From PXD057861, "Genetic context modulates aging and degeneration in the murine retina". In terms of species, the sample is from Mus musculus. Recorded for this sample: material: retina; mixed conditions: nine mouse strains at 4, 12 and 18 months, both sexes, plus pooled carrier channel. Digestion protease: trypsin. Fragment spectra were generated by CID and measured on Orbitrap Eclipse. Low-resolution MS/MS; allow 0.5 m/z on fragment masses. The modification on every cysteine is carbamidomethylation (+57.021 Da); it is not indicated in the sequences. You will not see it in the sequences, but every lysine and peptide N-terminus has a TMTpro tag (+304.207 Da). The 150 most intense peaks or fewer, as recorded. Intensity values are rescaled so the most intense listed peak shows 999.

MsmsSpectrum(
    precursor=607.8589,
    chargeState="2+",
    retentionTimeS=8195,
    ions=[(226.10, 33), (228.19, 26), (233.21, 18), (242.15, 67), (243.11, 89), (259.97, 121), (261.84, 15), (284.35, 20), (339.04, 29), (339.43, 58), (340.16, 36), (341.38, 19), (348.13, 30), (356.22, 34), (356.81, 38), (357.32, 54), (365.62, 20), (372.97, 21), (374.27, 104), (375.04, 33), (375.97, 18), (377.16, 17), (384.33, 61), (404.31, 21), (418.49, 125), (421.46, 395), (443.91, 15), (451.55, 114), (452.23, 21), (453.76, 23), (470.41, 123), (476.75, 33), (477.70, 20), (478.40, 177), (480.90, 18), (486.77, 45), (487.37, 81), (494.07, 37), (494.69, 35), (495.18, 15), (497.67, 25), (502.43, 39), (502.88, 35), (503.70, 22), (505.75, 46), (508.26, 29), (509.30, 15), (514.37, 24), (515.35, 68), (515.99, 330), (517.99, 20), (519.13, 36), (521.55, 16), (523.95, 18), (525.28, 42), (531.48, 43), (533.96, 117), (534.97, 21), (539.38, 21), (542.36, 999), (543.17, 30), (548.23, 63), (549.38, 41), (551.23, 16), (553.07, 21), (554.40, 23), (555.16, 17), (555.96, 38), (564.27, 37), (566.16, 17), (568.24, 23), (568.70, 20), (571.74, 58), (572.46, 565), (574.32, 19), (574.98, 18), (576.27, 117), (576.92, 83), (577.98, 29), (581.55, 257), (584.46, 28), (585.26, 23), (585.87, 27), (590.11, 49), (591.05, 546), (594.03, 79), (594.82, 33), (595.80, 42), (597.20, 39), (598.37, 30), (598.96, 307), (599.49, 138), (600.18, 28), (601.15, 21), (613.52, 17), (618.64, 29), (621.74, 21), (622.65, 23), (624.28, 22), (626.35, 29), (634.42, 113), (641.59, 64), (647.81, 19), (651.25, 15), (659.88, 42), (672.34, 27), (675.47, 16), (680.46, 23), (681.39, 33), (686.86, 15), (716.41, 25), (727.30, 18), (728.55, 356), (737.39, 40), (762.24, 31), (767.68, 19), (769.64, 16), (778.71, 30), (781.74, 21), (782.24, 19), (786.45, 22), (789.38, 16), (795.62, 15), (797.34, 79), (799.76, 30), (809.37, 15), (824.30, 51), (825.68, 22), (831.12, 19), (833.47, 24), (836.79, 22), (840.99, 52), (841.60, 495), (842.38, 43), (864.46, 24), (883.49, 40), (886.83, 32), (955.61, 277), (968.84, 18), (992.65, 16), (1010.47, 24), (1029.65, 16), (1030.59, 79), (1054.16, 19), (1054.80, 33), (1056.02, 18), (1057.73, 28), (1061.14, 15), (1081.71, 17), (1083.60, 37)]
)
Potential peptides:
  LYFLNQL	99%
Mods: only the fixed ones
Monoisotopic mass: 1213.7032 Da
Matched intensity: 25%
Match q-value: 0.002
Protein: RNA cytidine acetyltransferase (Nat10, Q8K224)
Position in protein: 848-854
Species: Mus musculus
Neutral mass: 1213.703 Da
Specificity: one end was not made by the enzyme
Stretches of unproven order: none
Labelled peaks: y2-NH3 (243.11); y3-H2O (356.22); y3 (374.27); b1 (418.49); y4-NH3 (470.41); y4 (487.37); b2 (581.55); precursor-H2O++ (598.96); y5 (634.42); b3 (728.55); b4 (841.60); b5 (955.61); b6 (1083.60)